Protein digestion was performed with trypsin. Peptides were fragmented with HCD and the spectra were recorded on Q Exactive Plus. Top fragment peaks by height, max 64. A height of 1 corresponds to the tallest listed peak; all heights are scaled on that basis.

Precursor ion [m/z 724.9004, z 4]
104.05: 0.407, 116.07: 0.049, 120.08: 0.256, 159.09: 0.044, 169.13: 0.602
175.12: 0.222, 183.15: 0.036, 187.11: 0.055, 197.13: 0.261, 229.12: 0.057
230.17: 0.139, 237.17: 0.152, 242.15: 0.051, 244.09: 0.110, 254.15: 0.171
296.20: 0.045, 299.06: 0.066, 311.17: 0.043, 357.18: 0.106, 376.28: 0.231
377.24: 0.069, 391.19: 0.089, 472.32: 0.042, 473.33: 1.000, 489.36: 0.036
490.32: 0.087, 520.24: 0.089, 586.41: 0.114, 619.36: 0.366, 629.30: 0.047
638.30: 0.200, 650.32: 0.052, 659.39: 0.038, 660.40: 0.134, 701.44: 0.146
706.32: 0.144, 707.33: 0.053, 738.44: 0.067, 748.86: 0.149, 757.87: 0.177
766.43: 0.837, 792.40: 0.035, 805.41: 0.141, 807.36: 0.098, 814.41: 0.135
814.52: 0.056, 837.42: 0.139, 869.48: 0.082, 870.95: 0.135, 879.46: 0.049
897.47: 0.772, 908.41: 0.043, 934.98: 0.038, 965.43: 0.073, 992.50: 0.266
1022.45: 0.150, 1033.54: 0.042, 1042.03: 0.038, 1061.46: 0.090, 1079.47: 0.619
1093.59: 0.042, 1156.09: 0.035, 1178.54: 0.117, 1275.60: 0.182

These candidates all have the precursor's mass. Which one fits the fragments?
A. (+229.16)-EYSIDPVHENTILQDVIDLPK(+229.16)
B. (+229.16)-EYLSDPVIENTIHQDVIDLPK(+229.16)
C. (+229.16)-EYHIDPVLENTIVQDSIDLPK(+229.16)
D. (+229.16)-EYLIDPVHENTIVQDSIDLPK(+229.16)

A, i.e. (+229.16)-EYSIDPVHENTILQDVIDLPK(+229.16). Totals of matched b and y ions: 16 for A, 13 for B, 8 for C and 8 for D.

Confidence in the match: confident, 99%
Peak annotations: y2 473.33, b15++ 992.50, y1 376.28, b11++ 757.87, y2++ 237.17, b11-H2O++ 748.86, y4 701.44, b12-H2O++ 805.41, b5 837.42, cleaved tag 230.17, b13++ 870.95, b12++ 814.41, y3 586.41, int. LQD 357.18, y5 814.52, b9++ 650.32, b7 1033.54, b14++ 934.98, b16++ 1042.03, b18++ 1156.09
Probable co-eluting peptide: (+229.16)-FIEFMPVGGGTTWETDR (3+), giving y1 175.12, y3 391.19, b2 490.32, y4 520.24, b3 619.36, y5 706.32, b4 766.43, y6 807.36, b5 897.47, y7 908.41, y8 965.43, y9 1022.45, y10 1079.47, b7 1093.59, y11 1178.54, y12 1275.60